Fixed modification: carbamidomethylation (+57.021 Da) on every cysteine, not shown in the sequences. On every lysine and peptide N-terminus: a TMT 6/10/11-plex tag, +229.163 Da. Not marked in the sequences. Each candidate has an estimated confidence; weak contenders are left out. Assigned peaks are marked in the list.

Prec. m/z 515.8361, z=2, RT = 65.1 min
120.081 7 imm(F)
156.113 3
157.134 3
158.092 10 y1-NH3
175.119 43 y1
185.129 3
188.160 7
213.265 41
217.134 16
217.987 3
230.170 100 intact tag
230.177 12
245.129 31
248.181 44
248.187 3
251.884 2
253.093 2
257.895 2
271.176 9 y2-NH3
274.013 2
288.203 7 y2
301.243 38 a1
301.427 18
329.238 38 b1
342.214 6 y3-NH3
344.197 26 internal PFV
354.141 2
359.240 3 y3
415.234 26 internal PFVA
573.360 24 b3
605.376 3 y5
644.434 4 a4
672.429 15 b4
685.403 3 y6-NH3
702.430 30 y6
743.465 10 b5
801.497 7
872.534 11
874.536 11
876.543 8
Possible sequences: {"VPFVAIR": "firm"}
Mods: only the fixed ones; Calculated mass: 1029.6538 Da; Precursor mass error: +3.7 ppm; Intensity explained: 63%; Cleavages seen: 6 of 6; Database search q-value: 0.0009; Protein's organism: Mus musculus; Measured neutral mass: 1029.658 Da; Order not fixed by the main ion series: none

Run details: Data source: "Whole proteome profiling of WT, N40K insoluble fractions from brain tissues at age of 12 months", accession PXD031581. The sample is from Mus musculus. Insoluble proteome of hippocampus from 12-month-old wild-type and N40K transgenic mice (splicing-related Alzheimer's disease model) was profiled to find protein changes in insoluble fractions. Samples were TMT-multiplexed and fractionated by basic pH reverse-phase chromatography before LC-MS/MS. Recorded for this sample: run type: fraction series; material: hippocampus; time: 12 months of age; extract: RIPA-insoluble fraction (8 M urea, 2% SDS); tmt mix: wild type and N40K transgenic; fraction: 34. The protein sample was treated with trypsin for digestion. Setup: Q Exactive HF, HCD.